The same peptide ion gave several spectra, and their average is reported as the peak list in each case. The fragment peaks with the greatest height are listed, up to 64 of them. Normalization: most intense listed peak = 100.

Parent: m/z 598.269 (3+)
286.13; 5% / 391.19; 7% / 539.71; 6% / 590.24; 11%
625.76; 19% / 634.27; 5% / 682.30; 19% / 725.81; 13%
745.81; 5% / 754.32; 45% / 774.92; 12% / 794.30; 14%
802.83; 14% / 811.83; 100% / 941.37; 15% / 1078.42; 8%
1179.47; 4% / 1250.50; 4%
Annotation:
| m/z | ion |
|---|---|
| 391.19 | y3 |
| 634.27 | y5 |
| 794.30 | y6 |
| 941.37 | y7 |
| 1078.42 | y8 |
| 539.71 | y8 2+ |
| 1179.47 | y9 |
| 590.24 | y9 2+ |
| 1250.50 | y10 |
| 625.76 | y10 2+ |
| 682.30 | y11 2+ |
| 725.81 | y12 2+ |
| 754.32 | y13 2+ |
| 811.83 | y14 2+ |
| 286.13 | b3 |
| 745.81 | y13-NH3 2+ |
| 802.83 | y14-H2O 2+ |
Putative peptide: GLDGSLATHFC(+57.02)QDESR
Estimated probability: 99%
Mods: carbamidomethylation on C11
Elemental formula: C73H113N23O28S
Theoretical neutral mass: 1791.7846 Da
Matched intensity: 96%
Backbone bonds with an ion: 11 of 15

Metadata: The biological source of the sample is Zea mays. Fragment ions were generated by CID.